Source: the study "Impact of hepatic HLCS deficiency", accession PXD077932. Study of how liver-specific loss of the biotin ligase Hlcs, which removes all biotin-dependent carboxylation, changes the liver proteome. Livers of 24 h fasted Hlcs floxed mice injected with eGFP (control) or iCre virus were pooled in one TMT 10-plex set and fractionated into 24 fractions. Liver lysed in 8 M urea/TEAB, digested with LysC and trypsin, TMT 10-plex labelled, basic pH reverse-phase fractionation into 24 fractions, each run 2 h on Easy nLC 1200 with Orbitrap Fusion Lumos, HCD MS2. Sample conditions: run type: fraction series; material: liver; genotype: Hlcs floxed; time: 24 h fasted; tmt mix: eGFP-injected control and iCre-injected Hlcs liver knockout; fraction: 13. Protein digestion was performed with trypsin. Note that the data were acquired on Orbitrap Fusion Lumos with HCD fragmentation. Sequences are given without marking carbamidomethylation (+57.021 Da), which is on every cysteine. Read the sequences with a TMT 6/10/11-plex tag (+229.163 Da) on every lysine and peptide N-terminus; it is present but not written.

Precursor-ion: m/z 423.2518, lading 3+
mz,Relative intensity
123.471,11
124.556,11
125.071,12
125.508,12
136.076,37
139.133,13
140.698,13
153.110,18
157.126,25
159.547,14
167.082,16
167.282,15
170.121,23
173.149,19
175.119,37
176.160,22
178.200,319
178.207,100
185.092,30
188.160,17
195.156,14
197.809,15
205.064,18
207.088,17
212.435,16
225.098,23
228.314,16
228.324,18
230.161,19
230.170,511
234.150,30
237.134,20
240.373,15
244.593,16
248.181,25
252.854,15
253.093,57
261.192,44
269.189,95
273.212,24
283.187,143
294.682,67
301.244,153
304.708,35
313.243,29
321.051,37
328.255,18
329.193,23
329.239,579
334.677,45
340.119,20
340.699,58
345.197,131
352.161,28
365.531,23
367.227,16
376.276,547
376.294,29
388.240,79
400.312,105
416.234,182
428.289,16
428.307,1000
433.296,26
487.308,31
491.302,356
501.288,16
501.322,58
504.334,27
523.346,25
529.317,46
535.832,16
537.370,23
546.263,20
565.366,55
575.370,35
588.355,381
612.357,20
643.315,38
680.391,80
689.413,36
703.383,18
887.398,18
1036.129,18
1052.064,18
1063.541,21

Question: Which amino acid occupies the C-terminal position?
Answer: K (lysine).

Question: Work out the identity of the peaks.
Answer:
b2	428.31
b1	329.24
y1	376.28
tag ion	230.17
y3	588.36
y2	491.30
a1	301.24
b3++	283.19
a2	400.31
b4	680.39
y3++	294.68
b4++	340.70
int(HD)	253.09
b3	565.37
int(VHD)	352.16
a3	537.37
int(HD-CO)	225.10
int(VH)	237.13
y4	703.38

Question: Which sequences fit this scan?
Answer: {"VVHDPDK": "99%"}

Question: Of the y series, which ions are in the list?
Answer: y1, y2, y3 and y4.

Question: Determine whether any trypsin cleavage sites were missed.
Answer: It has none.

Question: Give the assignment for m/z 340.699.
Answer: You are looking at b4++ at m/z 340.699, which corresponds to the first 4 residues (VVHD), charge 2+.